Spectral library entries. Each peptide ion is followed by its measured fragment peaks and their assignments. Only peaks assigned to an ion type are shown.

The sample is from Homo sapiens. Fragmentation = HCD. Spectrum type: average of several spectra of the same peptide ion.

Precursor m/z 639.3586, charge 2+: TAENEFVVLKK
    102.055|970 "Imm-E"
    120.081|641 "Imm-F"
    129.102|3745 "y1-18"
    130.086|1052 "y1-17"
    145.097|10000 "a2"
    147.113|2224 "y1"
    155.082|403 "b2-18"
    173.092|7773 "b2"
    201.087|834 "int(AE)"
    216.098|371 "int(EN-28)"
    226.082|931 "int(EN-18)"
    242.186|1346 "int(LK)"
    244.093|1373 "int(EN)"
    247.144|340 "int(FV)"
    257.197|519 "y2-18"
    275.208|2842 "y2"
    284.124|417 "b3-18"
    302.135|1364 "b3"
    346.213|654 "int(FVV)"
    355.125|671 "int(ENE-18)"
    373.135|464 "int(ENE)"
    376.187|311 "int(EFV)"
    388.292|2747 "y3"
    391.162|834 "int(NEF)"
    416.178|442 "b4"
    487.361|2808 "y4"
    488.795|440 "y8^2"
    490.230|898 "int(NEFV)"
    520.205|269 "int(ENEF)"
    528.195|329 "b5-17"
    544.312|1304 "y9-18^2"
    544.812|1456 "y9-18^2 M+1"
    545.221|639 "b5"
    553.317|1043 "y9^2"
    586.429|1779 "y5"
    588.835|930 "y10^2"
    589.340|967 "y10^2 M+1"
    630.354|291 "precursor-18^2"
    630.852|565 "precursor-17^2"
    675.267|253 "b6-17"
    733.498|2983 "y6"
    774.338|308 "b7-17"
    791.359|253 "b7"
    862.540|1698 "y7"
    959.561|483 "y8-17"
    976.584|3174 "y8"
    1087.616|496 "y9-18"
    1088.609|1054 "y9-17"
    1105.626|3210 "y9"
    1176.663|290 "y10"
    1177.665|334 "y10 M+1"
Confidence: near certain

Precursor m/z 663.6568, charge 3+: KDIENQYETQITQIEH
    136.074|10000 "Imm-Y"
    156.075|4971 "y1"
    197.128|969 "int(IT-18)"
    212.102|1140 "int(TQ-18)"
    215.139|1161 "int(IT)"
    225.122|543 "int(IE-18)"
    226.118|738 "b2-18"
    230.113|3665 "int(TQ)"
    242.149|947 "int(QI)"
    243.109|1021 "int(NQ)"
    243.133|470 "int(IE)"
    244.130|701 "b2"
    265.118|1271 "int(YE-28)"
    267.108|2069 "y2-18"
    285.119|2067 "y2"
    293.113|2524 "int(YE)"
    325.187|894 "int(TQI-18)"
    343.197|1212 "int(TQI)"
    357.215|850 "b3"
    398.203|1719 "y3"
    472.239|623 "int(ETQI)"
    486.256|770 "b4"
    509.236|596 "y4-17"
    583.268|465 "b5-17"
    627.308|3445 "y5"
    711.331|1282 "b6-17"
    728.359|2542 "b6"
    740.393|1650 "y6"
    873.411|468 "y14^2"
    874.389|477 "b7-17"
    891.423|931 "b7"
    969.503|639 "y8"
    1020.469|1176 "b8"
Confidence: near certain

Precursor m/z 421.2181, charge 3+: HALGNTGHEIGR
    143.118|1104 "int(LG-28)"
    157.133|2300 "int(AL-28)"
    158.092|2382 "y1-17"
    167.093|1280 "int(GH-28)"
    171.112|1320 "int(LG)"
    175.119|10000 "y1"
    181.108|3410 "a2"
    185.128|1133 "int(AL)"
    195.088|1025 "int(GH)"
    209.103|6571 "b2"
    215.113|1770 "y2-17"
    232.141|2006 "y2"
    239.113|1600 "int(HE-28)"
    267.108|2332 "int(HE)"
    288.646|1262 "b6-18^2"
    304.176|2671 "b3-18"
    345.226|4629 "y3"
    379.210|974 "b4"
    394.693|1052 "b8^2"
    456.258|1316 "y4-18"
    470.732|1463 "y9^2"
    474.266|6115 "y4"
    611.328|3735 "y5"
    651.321|2255 "b7"
    668.351|3288 "y6"
    769.396|2275 "y7"
    770.411|852 "y7 M+1"
    940.463|2597 "y9"
Confidence: near certain

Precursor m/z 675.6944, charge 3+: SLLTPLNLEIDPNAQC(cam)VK
    101.071|622 "Imm-Q"
    102.055|1113 "Imm-E"
    129.102|1119 "y1-18"
    130.086|608 "y1-17"
    133.043|641 "Imm-C(cam)"
    147.113|1488 "y1"
    173.129|6172 "a2"
    183.113|715 "b2-18"
    183.150|975 "int(PL-28)"
    187.144|660 "int(LT-28)"
    197.129|688 "int(LT-18)"
    201.124|4805 "b2"
    211.144|801 "int(PL)"
    212.103|922 "int(PN)"
    215.139|2119 "int(LT)"
    228.135|998 "int(LN)"
    229.119|1161 "int(ID)"
    243.134|1165 "int(LE)"
    314.208|1754 "b3"
    325.188|2988 "int(PLN)"
    397.246|569 "b4-18"
    400.193|755 "y7-17^2"
    406.213|1436 "y3"
    408.706|4780 "y7^2"
    415.256|1947 "b4"
    438.272|1241 "int(PLNL)"
    534.271|1023 "y4"
    567.315|2078 "int(PLNLE)"
    605.309|1876 "y5"
    680.400|557 "int(PLNLEI)"
    719.352|2081 "y6"
    721.425|582 "b7-18"
    739.438|1021 "b7"
    805.916|575 "y14^2"
    816.405|10000 "y7"
    931.432|3484 "y8"
    1044.516|2219 "y9"
    1173.558|929 "y10"
Confidence: near certain